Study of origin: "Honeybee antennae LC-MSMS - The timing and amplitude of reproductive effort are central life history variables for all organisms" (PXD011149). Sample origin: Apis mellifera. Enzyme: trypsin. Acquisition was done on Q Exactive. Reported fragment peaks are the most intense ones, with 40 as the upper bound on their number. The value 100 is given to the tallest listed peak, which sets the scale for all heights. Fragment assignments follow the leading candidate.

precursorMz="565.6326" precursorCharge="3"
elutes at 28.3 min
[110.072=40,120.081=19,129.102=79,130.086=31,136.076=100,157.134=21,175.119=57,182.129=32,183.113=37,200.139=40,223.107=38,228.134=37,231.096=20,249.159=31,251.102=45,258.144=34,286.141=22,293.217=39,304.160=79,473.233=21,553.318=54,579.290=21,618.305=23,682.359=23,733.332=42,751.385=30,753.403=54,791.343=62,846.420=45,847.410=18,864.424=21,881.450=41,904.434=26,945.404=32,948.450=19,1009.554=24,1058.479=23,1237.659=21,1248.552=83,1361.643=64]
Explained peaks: y1 175.119, y4 553.318, y5 682.359, y6 753.403, y7 881.450, y8 1009.554, y10 1237.659, b2 228.134, y7-NH3 864.424, a2 200.139, imm H 110.072
Match: QVTELDKQAEHLQR
ID confidence: 99%
Modified residues: none | Error: +0.7 ppm | Cleavages seen: 8 of 13 | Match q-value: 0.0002 | Residues the ladder does not order: Q1-V2, T3-E4, L5-D6, H11-Q13